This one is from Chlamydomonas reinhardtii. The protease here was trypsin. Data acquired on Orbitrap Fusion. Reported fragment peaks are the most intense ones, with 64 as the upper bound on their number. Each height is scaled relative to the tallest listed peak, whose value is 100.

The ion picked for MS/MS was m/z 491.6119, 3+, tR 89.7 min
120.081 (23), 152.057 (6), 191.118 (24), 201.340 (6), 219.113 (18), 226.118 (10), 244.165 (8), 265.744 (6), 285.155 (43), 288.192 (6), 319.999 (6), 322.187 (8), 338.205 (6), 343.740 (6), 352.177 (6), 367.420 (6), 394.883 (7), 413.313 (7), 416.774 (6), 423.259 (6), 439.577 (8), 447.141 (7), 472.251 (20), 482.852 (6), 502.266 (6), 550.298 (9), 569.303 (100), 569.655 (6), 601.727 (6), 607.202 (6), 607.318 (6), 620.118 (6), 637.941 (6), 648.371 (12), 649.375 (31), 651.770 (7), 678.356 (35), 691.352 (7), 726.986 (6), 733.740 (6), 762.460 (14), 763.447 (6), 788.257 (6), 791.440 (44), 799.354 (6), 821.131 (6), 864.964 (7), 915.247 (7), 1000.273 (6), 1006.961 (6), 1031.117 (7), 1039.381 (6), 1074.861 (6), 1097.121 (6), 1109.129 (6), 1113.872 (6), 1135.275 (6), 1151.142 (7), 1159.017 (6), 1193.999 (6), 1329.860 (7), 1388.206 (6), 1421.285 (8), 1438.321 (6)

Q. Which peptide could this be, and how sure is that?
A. ALHLDQLLPPAER (99%)

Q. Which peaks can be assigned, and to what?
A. 472.251 y4, 569.303 y5, 285.155 y5^2, 322.187 b3, 550.298 b5, 678.356 b6, 791.440 b7, 763.447 a7

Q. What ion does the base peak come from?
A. m/z: 569.303 | Ion: y5 | Description: the last 5 residues (PPAER), charge 1+

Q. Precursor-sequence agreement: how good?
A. Compared with the calculated m/z (491.6122), the error amounts to -0.6 ppm.

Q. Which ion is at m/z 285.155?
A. m/z 285.155 represents y5^2, namely the last 5 residues (PPAER), charge 2+.